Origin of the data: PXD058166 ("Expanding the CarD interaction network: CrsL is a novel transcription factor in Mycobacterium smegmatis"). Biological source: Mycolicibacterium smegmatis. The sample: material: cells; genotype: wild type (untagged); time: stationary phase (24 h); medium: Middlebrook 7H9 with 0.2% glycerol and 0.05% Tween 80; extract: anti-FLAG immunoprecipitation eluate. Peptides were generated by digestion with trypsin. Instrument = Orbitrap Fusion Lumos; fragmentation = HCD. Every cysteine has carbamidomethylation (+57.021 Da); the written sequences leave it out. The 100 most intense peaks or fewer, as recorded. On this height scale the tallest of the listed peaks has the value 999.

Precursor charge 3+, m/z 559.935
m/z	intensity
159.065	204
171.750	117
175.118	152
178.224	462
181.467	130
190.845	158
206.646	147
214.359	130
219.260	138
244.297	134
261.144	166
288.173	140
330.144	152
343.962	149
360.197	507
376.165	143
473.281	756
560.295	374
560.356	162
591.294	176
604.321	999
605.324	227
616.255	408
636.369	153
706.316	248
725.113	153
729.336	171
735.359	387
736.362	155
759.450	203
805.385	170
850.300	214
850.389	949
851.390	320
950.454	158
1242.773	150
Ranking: {"SAAQEEIVDMMLNAR": "confident"}
PTMs: none
Formula: C68H116N20O25S2
Share of listed intensity explained: 53%
Bond coverage: 8 of 14
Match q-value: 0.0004
Source protein: Putative succinate-semialdehyde dehydrogenase [NADP(+)] (gabD2, A0R4Q0)
Protein positions: 102-116
Labelled peaks: {"175.118": "y1", "360.197": "y3", "473.281": "y4", "604.321": "y5", "735.359": "y6", "850.389": "y7", "616.255": "b6", "729.336": "b7", "605.324": "y5 isotope", "736.362": "y6 isotope", "851.390": "y7 isotope"}